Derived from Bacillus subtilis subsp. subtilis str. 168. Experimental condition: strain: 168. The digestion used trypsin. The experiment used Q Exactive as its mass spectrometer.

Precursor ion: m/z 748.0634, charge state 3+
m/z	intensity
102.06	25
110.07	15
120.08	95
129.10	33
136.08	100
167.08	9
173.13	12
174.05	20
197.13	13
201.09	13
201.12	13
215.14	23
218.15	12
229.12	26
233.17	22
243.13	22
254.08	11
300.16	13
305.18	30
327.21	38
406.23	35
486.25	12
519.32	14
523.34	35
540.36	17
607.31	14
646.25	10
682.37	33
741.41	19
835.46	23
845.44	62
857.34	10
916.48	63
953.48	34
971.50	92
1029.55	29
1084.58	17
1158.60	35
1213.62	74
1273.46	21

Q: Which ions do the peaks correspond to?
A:
218.15 y2 +AK
305.18 y3 +S
406.23 y4 +T
519.32 y5 +L
682.37 y6 +Y
845.44 y7 +Y
916.48 y8 +A
1029.55 y9 +L
1158.60 y10 +E
327.21 b3 +RGI
523.34 b5 +PV
741.41 b6 +W(diox)
971.50 b8 +TE
486.25 b8^2
1084.58 b9 +I
1213.62 b10 +E
607.31 b10^2
129.10 y1-18
201.12 y2-17
953.48 b8-18
197.13 internal-PV
215.14 internal-LT
243.13 internal-EI
102.06 Imm-E
136.08 Imm-Y

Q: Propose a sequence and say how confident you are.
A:
- RGIPVW(diox)TEIELAYYLTSAK: 0.90

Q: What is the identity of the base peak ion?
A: The ion at m/z 136.08 is Imm-Y, corresponding to the immonium ion of tyrosine.

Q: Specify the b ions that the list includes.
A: b3, b5, b6, b8, b9 and b10.

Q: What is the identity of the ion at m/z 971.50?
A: mz=971.50; ion=b8; description=the first 8 residues (RGIPVWTE), charge 1+

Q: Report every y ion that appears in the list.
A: y2, y3, y4, y5, y6, y7, y8, y9 and y10.